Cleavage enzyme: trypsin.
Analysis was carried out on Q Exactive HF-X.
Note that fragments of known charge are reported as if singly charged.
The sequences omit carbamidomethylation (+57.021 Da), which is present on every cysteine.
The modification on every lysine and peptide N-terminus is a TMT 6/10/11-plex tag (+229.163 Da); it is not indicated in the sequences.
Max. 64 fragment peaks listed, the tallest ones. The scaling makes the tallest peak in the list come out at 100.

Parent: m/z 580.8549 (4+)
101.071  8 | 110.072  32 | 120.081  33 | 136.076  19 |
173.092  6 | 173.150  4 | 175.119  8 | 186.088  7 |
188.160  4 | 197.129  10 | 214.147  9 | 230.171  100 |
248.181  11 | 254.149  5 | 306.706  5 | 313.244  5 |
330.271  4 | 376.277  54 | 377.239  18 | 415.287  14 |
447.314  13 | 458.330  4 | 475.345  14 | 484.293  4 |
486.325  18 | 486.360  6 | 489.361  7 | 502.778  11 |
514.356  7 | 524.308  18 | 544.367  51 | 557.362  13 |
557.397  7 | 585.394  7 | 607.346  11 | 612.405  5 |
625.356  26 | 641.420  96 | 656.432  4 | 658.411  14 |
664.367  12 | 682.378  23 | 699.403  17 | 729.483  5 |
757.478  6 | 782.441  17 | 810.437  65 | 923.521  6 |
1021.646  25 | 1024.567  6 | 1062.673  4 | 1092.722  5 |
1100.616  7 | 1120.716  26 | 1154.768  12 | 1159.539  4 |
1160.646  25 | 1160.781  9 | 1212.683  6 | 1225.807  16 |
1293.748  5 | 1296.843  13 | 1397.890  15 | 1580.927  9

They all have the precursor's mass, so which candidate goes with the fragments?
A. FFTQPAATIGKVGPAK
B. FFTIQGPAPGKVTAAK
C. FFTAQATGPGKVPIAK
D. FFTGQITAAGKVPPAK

FFTGQITAAGKVPPAK, option D. b and y ions matched to peaks: 6 for A, 7 for B, 6 for C and 16 for D.

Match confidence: confident, 99%
Explained peaks:
immonium Q	101.071
immonium F	120.081
internal-TA	173.092
internal-GQ	186.088
internal-VP	197.129
tag ion	230.171
y1	376.277
b1	377.239
internal-GK	415.287
y2	447.314
internal-AGK	486.325
internal-GKV	514.356
b2	524.308
y3	544.367
internal-AAGK	557.362
internal-AGKV	585.394
b3-H2O	607.346
b3	625.356
y4	641.420
b4-H2O	664.367
b4	682.378
a5	782.441
b5	810.437
b6	923.521
b7	1024.567
y7	1154.768
y8	1225.807
y9	1296.843
y10	1397.890
b11	1580.927